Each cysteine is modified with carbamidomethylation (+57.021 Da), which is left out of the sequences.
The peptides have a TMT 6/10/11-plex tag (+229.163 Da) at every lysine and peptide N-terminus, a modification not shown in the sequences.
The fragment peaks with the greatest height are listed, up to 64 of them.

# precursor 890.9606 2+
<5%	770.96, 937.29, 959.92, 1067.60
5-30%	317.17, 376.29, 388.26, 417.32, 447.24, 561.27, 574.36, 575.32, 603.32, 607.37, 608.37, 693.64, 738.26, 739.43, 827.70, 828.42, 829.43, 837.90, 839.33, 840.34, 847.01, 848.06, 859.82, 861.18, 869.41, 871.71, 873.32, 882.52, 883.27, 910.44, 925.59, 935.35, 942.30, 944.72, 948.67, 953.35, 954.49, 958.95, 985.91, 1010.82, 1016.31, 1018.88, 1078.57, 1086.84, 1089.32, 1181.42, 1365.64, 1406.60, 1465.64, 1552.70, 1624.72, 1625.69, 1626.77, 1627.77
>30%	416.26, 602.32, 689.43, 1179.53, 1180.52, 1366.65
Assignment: SVWPENTMCAK, probability 99%
Modified residues: only the fixed ones; Formula: C72[13C]8H127N17[15N]2O22S2; Precursor error: +0.7 ppm; Cleavages seen: 9 of 10; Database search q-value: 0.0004; Protein match: Protein 4.2 (EPB42, P16452); Protein positions: 641-651; Taxon: Homo sapiens; Neutral mass: 1779.907 Da; Order not shown by the fragments: P4-E5
Fragment matches: 317.17 is b1 | 376.29 is y1 | 388.26 is a2 | 416.26 is b2 | 417.32 is b2 iso1 | 447.24 is y2 | 574.36 is a3 | 602.32 is b3 | 607.37 is y3 | 608.37 is y3 iso1 | 738.26 is y4 | 828.42 is b5 | 839.33 is y5 | 935.35 is y6-H2O | 953.35 is y6 | 1179.53 is y8 | 1365.64 is y9

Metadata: The sample material stems from Homo sapiens. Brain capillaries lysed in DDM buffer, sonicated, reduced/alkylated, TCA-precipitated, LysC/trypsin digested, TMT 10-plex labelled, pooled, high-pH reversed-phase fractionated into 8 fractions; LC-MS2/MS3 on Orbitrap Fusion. Digested with trypsin. Acquired on Orbitrap Fusion with CID. Fragment m/z values are accurate only to about 0.5.